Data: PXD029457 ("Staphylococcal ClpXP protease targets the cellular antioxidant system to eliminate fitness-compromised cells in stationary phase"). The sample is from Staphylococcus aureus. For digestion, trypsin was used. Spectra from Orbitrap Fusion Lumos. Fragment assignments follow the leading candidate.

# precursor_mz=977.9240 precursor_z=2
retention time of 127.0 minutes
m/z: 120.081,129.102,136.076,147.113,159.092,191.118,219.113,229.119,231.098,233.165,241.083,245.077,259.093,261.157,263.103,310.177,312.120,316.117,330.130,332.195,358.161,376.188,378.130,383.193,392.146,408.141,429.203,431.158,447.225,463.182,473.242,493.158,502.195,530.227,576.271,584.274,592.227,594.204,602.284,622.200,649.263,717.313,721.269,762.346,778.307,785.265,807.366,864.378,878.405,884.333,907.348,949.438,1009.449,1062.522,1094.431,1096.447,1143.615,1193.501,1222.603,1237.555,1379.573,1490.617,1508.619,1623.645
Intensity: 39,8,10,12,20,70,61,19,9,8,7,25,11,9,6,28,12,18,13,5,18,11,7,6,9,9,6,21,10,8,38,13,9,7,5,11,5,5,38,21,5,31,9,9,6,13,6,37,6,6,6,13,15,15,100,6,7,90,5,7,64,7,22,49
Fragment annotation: y1 = 147.113, y2 = 310.177, y3 = 473.242, y4 = 602.284, y5 = 717.313, y6 = 864.378, y8 = 1094.431, y9 = 1193.501, y10 = 1379.573, y11 = 1508.619, y12 = 1623.645, b2 = 219.113, b3 = 332.195, b4 = 447.225, b5 = 576.271, b6 = 762.346, y1-H2O = 129.102, y4-H2O = 584.274, y11-H2O = 1490.617, a2 = 191.118, internal ID = 229.119, internal DE = 245.077, internal DF = 263.103, internal VDD = 330.130, internal IDE = 358.161, internal FID = 376.188, internal DDF = 378.130, internal FDE = 392.146, internal DEY = 408.141, internal DEW = 431.158, internal DDFD = 493.158, internal DEWV = 530.227, Imm-F = 120.081, Imm-Y = 136.076, Imm-W = 159.092
Peptide matches:
1. AFIDEWVDDFDEYYK [0.99]
Modified residues: none | Precursor error: +1.3 ppm | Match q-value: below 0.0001 | Observed mass: 1953.833 Da | Order taken from the database: A1-F2